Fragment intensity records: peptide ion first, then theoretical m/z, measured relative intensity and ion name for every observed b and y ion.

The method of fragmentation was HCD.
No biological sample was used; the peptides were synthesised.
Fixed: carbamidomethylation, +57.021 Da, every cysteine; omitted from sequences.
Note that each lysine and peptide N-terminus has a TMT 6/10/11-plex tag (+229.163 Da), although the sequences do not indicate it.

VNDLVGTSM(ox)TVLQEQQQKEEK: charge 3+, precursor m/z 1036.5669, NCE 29
329.239	4	b1
376.276	5	y1
443.282	1	b2
496.313	1	y4++
505.318	3	y2
558.308	13	b3
560.342	1	y5++
624.372	1	y6++
634.361	2	y3
671.393	6	b4
688.401	4	y7++
752.922	2	y8++
770.461	8	b5
816.951	3	y9++
827.482	2	b6
873.494	3	y10++
923.028	3	y11++
928.530	3	b7
973.552	1	y12++
991.619	2	y4
1015.562	100	b8
1119.677	2	y5
1169.620	3	y16++
1219.154	1	y17++
1247.736	2	y6
1275.696	3	y18++
1362.714	1	b11
1375.795	2	y7
1475.798	4	b12
1504.837	2	y8
1632.896	2	y9
1745.980	2	y10

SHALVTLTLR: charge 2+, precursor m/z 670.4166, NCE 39
175.119	100	y1
288.203	16	y2
317.202	63	b1
369.229	33	b5++
389.251	10	y3
419.753	38	b6++
454.261	45	b2
476.295	3	b7++
502.335	9	y4
512.319	10	y9++
525.298	68	b3
526.819	6	b8++
603.382	17	y5
638.382	62	b4
702.451	22	y6
737.451	42	b5
815.535	38	y7
838.498	20	b6
886.572	48	y8
951.582	8	b7
1023.631	32	y9
1052.630	5	b8

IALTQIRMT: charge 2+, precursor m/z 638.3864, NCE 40
120.066	11	y1
251.106	12	y2
343.254	95	b1
407.207	14	y3
414.291	86	b2
513.337	72	b7++
520.291	9	y4
527.375	85	b3
628.423	83	b4
749.397	22	y6
756.482	100	b5
862.482	25	y7
869.566	22	b6
933.519	80	y8

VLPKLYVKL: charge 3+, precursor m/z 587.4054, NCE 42
132.102	2	y1
329.239	100	b1
442.323	68	b2
448.820	16	b4++
489.360	38	y2
505.362	21	b5++
586.894	42	b6++
588.428	25	y3
611.420	3	y6++
636.428	14	b7++
659.947	93	y7++
716.489	39	y8++
751.492	31	y4
864.576	19	y5
896.633	3	b4
1009.717	2	b5
1172.781	3	b6
1318.886	6	y7

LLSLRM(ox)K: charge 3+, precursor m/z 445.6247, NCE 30
262.159	4	y2++
343.254	26	b1
376.276	64	y1
396.752	2	y4++
406.781	58	b5++
456.338	36	b2
480.299	10	b6++
496.810	9	y6++
523.311	24	y2
543.370	100	b3
656.454	28	b4

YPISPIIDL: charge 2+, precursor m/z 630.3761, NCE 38
132.102	11	y1
247.129	30	y2
360.213	4	y3
393.234	67	b1
490.286	10	b2
570.350	2	y5
603.370	34	b3
690.402	100	b4
770.466	1	y7
787.455	4	b5
900.539	59	b6
1013.623	3	b7
1128.650	3	b8

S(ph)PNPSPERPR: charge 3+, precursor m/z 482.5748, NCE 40
175.119	91	y1
214.640	32	y3++
272.172	46	y2
327.688	49	y5++
397.169	43	b1
419.730	70	y7++
428.273	16	y3
476.752	19	y8++
525.278	63	y9++
608.264	96	b3
654.368	100	y5
741.400	18	y6
838.453	24	y7

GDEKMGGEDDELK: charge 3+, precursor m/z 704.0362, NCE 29
287.192	5	b1
376.276	41	y1
402.219	34	b2
444.763	9	b4++
489.360	20	y2
510.283	10	b5++
517.764	2	y7++
531.261	11	b3
538.794	7	b6++
567.305	6	b7++
618.402	28	y3
631.826	12	b8++
689.340	33	b9++
733.429	29	y4
746.853	49	b10++
790.424	10	y10++
811.374	28	b11++
848.456	11	y5
854.945	19	y11++
867.916	13	b12++
888.519	4	b4
912.458	4	y12++
977.499	100	y6
1034.520	7	y7
1091.542	19	y8
1222.582	13	y9
1377.672	3	b9
1492.699	6	b10

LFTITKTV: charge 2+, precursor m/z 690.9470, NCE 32
343.254	100	b1
490.323	42	b2
576.392	20	y3
581.884	54	b6++
591.370	30	b3
632.407	53	b7++
677.440	52	y4
704.454	27	b4
790.524	19	y5
805.502	12	b5
891.571	34	y6
1038.640	55	y7